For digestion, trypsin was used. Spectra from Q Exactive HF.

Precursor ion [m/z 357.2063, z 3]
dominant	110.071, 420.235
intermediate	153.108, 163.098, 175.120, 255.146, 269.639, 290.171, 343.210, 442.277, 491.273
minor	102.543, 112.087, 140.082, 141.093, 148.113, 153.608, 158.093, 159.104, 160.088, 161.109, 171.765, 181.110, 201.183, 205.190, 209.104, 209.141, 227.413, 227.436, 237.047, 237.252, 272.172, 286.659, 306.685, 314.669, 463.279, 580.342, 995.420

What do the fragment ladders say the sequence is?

The precursor at m/z 357.2063 with charge 3+ has a neutral mass of 1068.597 Da.

Reading from the C-terminal end, the y series starts at water plus a proton (19.018):
y1 175.120: +156.102 = R
y2 272.172: +97.052 = P
y3 343.210: +71.038 = A
y4 442.277: +99.067 = V
Interval from the last y ion to the full peptide (MH+): 627.33 = a gap that fits H + W, after taking off the terminal +304.21 (order open)

The b ladder begins at 1.007 (a proton) and is read from the N-terminus:
b1 420.235: +419.228 = D with the terminal +304.21
b2 491.273: +71.038 = A

Across the two ladders, b 491.273 to the complement of y 442.277: 137.06 = H

matched_peptide = (itraq8)-DAHVAPR; calculated_mass = 1068.598 Da.

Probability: 99%
Matched peaks:
- 175.120: y1
- 272.172: y2
- 343.210: y3
- 442.277: y4
- 290.171: y5++
- 420.235: b1
- 491.273: b2
- 314.669: b3++
- 158.093: y1-NH3
- 255.146: y2-NH3
- 463.279: a2
- 181.110: internal AH-CO
- 209.104: internal AH
- 110.071: imm. H
- 112.087: imm. R-NH3